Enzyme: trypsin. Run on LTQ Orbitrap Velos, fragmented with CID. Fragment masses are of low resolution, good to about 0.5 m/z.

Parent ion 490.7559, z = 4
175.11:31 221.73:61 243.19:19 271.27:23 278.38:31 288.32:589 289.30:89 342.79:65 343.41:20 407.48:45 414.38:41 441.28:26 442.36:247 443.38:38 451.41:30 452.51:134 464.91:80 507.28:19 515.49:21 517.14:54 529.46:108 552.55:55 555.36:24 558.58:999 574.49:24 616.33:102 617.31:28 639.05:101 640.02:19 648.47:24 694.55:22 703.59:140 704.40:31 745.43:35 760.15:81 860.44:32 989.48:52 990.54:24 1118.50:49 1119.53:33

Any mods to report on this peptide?
Yes, modified as follows: an iTRAQ 8-plex tag on the N-terminus.

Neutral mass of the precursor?
Take the m/z, subtract 1.00728, multiply what remains by 4, and you get 1958.994 Da.

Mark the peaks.
b12+++ = 558.58; y2+ = 288.32; b1+ = 442.36; y12++ = 703.59; y8++ = 452.51; b6++ = 529.46; y11++ = 639.05; y13++ = 760.15; b5++ = 464.91; b3++ = 342.79; b1++ = 221.73; b4++ = 407.48; a1+ = 414.38; b1+ isotope = 443.38; b2++ = 278.38; y1+ = 175.11; y10++ = 574.49; b2+ = 555.36; y2-NH3+ = 271.27

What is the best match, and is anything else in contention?
- (itraq8)-HIEEDEVRSSADLR, 0.99

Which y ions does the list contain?
y1, y2, y8, y10, y11, y12 and y13.

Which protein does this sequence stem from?
Syntaxin-3 (Stx3, Q08849, Rattus norvegicus), residues 101 to 114; it is shared, with other genes numbering 1.